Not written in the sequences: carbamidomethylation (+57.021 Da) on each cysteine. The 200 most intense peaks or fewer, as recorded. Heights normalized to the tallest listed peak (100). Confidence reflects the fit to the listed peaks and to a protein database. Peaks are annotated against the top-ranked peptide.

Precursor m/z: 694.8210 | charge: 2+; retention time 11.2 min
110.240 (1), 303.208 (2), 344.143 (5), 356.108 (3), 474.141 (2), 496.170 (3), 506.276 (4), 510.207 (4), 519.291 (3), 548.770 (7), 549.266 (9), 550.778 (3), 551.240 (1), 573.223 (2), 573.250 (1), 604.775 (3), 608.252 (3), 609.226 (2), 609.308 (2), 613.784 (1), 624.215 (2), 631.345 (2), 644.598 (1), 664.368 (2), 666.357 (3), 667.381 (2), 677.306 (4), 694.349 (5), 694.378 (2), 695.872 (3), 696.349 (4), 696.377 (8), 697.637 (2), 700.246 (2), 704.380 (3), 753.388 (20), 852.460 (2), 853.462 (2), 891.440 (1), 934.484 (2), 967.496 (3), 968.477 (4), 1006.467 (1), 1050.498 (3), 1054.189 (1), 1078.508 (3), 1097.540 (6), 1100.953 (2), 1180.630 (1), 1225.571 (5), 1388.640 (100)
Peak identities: {"1388.64": "precursor", "753.39": "y6", "548.77": "y9(2+)", "1225.57": "y10", "344.14": "internal EDV", "967.50": "y8", "604.78": "y10-NH3(2+)", "519.29": "y4", "666.36": "y5", "1078.51": "y9-H2O", "853.46": "y7 isotope", "852.46": "y7", "303.21": "y2"}
Assignment: YEEDVSFSEKR (very high, 99%)
Elemental formula: C60H89N15O23 | Theoretical neutral mass: 1387.6256 Da | Bond coverage: 8 of 10 | Neutral mass: 1387.627 Da | Order not fixed by the main ion series: S8-E9, K10-R11

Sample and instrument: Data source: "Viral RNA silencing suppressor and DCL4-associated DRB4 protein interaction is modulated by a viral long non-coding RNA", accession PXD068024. The specimen is from Nicotiana benthamiana. Sample conditions: material: leaf; treatment: TurboID-EYFP-p14 (bait); extract: streptavidin enrichment of biotinylated proteins; dose: 200 µM biotin; time: 40 h post-infiltration plus 6 h biotin; method: timsTOF Pro 2, DDA. Proteins were proteolysed with trypsin.